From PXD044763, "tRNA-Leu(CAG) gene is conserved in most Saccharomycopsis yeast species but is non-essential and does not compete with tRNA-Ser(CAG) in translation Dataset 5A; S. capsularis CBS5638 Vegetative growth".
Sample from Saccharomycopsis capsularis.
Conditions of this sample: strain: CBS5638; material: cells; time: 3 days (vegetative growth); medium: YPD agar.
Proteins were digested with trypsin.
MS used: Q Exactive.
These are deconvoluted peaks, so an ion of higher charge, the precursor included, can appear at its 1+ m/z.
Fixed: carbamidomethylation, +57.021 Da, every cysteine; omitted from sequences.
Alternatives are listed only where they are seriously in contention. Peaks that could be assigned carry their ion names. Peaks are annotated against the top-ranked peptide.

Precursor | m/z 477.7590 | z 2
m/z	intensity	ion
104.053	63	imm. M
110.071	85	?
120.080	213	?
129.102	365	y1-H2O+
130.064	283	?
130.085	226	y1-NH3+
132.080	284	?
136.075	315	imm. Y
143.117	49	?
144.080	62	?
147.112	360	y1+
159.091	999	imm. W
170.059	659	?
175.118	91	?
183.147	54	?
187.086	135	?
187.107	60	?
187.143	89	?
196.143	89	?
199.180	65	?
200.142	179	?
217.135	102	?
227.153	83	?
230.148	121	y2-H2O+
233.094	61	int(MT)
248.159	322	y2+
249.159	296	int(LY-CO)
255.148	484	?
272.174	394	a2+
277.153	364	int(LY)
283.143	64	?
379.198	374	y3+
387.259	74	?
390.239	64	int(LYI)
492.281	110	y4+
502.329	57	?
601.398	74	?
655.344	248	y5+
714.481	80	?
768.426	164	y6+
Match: WLYIMTK [very high]
PTMs: none
Explained intensity: 59%
Bonds covered: 6 of 6
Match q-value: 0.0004
Protein: Trehalase (DASC09_040680, A0AAV5QPN1)
Location: 686-692
Stretches of unproven order: none